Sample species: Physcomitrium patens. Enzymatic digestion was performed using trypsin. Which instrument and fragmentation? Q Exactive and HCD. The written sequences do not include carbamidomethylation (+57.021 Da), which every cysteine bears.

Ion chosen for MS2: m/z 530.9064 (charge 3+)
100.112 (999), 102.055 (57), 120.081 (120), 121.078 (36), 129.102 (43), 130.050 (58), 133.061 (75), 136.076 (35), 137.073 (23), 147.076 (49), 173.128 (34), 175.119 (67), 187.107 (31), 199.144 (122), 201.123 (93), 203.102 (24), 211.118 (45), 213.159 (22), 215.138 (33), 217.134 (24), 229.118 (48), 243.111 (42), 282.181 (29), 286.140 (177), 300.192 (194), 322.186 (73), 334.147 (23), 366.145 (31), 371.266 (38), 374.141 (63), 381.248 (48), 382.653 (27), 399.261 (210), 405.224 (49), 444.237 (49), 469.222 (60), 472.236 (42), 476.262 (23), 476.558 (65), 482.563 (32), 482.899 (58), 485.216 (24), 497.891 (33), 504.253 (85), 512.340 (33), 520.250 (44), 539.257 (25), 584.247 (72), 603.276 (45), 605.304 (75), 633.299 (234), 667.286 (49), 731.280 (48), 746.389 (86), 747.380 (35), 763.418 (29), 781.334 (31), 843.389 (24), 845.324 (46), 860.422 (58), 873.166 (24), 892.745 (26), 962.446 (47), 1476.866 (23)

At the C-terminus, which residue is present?
Arginine, R.

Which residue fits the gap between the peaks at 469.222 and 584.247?
Observed difference: 115.025. Matching residue: aspartate (D). Residue mass: 115.027.

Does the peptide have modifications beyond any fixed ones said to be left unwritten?
The answer is yes: oxidation on M8 and oxidation on M10.

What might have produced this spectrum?
1. ARFEELNM[Oxidation]DM[Oxidation]FR [0.99]

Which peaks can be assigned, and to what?
102.055 = Imm-E, 120.081 = Imm-F, 175.119 = y1, 211.118 = b2-NH3, 322.186 = y2, 334.147 = y5-CH4SO++, 366.145 = y5++, 405.224 = y3-CH4SO, 469.222 = y3, 476.262 = a4, 504.253 = b4, 520.250 = y4-CH4SO, 584.247 = y4, 605.304 = a5, 633.299 = b5, 667.286 = y5-CH4SO, 731.280 = y5, 746.389 = b6, 843.389 = b7-NH3, 845.324 = y6, 860.422 = b7

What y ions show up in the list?
y1, y2, y3, y4, y5 and y6.

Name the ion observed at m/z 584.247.
For m/z 584.247, the assignment is y4: the last 4 residues (DMFR), charge 1+.

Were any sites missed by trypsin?
1 altogether: after R2.

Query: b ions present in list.
b4, b5, b6 and b7.